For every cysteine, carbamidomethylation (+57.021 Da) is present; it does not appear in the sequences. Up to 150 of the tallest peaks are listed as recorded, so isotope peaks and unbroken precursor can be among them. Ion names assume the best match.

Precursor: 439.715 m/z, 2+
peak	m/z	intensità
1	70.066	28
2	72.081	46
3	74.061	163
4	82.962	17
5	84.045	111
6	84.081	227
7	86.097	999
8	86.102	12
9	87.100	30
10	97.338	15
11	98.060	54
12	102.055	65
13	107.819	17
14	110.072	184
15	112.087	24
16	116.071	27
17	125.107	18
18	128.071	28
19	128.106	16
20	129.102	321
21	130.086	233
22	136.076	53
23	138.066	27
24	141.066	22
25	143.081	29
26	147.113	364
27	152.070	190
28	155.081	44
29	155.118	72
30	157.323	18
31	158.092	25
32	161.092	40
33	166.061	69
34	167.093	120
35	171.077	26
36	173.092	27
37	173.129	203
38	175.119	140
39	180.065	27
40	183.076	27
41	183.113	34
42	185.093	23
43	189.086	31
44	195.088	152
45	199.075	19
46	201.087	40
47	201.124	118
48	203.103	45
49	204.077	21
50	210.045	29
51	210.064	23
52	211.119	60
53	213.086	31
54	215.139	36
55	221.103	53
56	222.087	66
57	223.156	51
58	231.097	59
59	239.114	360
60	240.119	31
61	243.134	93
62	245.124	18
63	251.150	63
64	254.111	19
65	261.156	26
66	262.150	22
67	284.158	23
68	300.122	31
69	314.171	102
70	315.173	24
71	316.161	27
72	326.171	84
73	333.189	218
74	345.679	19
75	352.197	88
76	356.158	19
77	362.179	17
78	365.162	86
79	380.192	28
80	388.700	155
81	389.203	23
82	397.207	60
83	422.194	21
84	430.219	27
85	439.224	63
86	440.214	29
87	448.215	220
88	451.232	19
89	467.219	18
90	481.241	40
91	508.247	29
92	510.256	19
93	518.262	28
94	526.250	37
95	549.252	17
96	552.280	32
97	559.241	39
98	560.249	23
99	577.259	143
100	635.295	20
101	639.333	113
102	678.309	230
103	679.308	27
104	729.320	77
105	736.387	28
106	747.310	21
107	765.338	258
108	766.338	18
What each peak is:
* 175.119 = y1
* 262.150 = y2
* 333.189 = y3
* 448.215 = y4
* 577.259 = y5
* 678.309 = y6
* 765.338 = y7
* 201.124 = b2
* 158.092 = y1-NH3
* 245.124 = y2-NH3
* 316.161 = y3-NH3
* 183.113 = b2-H2O
* 284.158 = b3-H2O
* 173.129 = a2
* 74.061 = immonium T
* 84.045 = immonium E-H2O
* 86.097 = immonium L/I
* 102.055 = immonium E
* 112.087 = immonium R-NH3
* 87.100 = immonium L/I isotope
* 679.308 = y6 isotope
* 766.338 = y7 isotope
First choice: LSTEDASR
Probability: 99%
Chemical formula: C34H59N11O16; Cleavages seen: 7 of 7; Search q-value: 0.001; Protein: Heat shock protein 70 (CELE_F44E5.4, G5ECU5); Protein positions: 561-568; Protein's organism: Caenorhabditis elegans; Measured neutral mass: 877.415 Da

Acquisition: Organisms in this study: Caenorhabditis elegans and Homo sapiens. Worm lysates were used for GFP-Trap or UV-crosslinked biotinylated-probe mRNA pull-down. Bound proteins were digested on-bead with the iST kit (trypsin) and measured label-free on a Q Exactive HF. Protease for the digest: trypsin. The spectra come from Q Exactive HF, and fragmentation was by HCD.